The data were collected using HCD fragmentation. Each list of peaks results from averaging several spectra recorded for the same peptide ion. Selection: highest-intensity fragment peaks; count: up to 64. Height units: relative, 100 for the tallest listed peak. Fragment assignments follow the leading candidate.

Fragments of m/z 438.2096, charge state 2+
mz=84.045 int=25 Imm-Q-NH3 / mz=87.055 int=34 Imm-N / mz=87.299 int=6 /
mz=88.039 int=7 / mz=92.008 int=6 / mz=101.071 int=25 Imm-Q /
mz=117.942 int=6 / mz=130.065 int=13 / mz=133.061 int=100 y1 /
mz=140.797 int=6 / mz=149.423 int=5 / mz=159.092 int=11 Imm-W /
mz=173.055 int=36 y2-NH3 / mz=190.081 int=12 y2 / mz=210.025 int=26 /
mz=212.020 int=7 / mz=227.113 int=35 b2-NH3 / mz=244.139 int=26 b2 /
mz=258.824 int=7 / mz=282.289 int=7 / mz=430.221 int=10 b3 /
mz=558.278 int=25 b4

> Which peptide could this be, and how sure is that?
* SRWQQGN 0.99

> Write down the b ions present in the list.
b2, b3 and b4.

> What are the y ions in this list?
y1 and y2.

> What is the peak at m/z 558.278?
The peak at m/z 558.278 comes from b4, that is, the first 4 residues (SRWQ), charge 1+.